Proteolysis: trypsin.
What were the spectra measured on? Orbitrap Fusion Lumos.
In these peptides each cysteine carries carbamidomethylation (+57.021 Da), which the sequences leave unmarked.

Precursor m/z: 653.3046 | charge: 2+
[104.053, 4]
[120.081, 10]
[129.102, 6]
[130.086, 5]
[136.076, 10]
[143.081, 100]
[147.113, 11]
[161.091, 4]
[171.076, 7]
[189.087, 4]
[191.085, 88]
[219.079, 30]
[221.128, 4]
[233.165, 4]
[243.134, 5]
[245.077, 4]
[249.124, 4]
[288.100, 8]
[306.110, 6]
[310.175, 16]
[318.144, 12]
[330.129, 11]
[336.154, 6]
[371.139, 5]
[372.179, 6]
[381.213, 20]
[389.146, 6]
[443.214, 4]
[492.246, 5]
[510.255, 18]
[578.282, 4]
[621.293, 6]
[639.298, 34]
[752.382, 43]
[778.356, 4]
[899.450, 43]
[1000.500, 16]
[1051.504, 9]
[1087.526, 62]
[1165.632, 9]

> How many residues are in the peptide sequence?
Residues: 11.

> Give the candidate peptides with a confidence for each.
1. SMSTFIEEAYK - almost certain, 99%

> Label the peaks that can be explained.
ion	m/z
imm(M)	104.053
imm(F)	120.081
y1-H2O	129.102
y1-NH3	130.086
imm(Y)	136.076
y1	147.113
ST-CO internal	161.091
ST-H2O internal	171.076
ST internal	189.087
a2	191.085
b2	219.079
TF-CO internal	221.128
IE internal	243.134
TF internal	249.124
b3-H2O	288.100
b3	306.110
y2	310.175
STF-H2O internal	318.144
EEA internal	330.129
STF internal	336.154
IEE internal	372.179
y3	381.213
b4-H2O	389.146
IEEA internal	443.214
y4-H2O	492.246
y4	510.255
y5-H2O	621.293
y5	639.298
y6	752.382
y7	899.450
y8	1000.500
y9	1087.526